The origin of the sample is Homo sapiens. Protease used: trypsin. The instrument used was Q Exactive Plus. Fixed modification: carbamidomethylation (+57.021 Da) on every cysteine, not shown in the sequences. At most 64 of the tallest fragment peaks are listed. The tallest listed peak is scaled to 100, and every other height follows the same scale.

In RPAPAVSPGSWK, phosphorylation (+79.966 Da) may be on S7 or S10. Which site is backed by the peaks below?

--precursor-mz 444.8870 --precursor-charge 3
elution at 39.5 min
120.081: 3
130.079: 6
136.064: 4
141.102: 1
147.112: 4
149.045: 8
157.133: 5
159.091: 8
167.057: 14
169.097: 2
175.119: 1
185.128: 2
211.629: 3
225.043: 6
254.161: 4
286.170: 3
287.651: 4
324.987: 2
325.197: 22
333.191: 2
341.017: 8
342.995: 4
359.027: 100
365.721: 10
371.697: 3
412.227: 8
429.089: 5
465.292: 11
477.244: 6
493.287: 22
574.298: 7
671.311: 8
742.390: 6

Compatible with y5++ at 287.651, y4 at 477.244 and y5 at 574.298: S7. Not compatible: S10. Result: site S7, RPAPAVS[Phospho]PGSWK.

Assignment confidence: very high, 99%
Fragment assignments: 147.112 [y1] | 159.091 [immonium W] | 211.629 [b4++] | 254.161 [b2] | 287.651 [y5++] | 325.197 [b3] | 333.191 [y2] | 371.697 [y7-H3PO4++] | 412.227 [parent-H3PO4+++] | 465.292 [a5] | 477.244 [y4] | 493.287 [b5] | 574.298 [y5] | 742.390 [y7-H3PO4]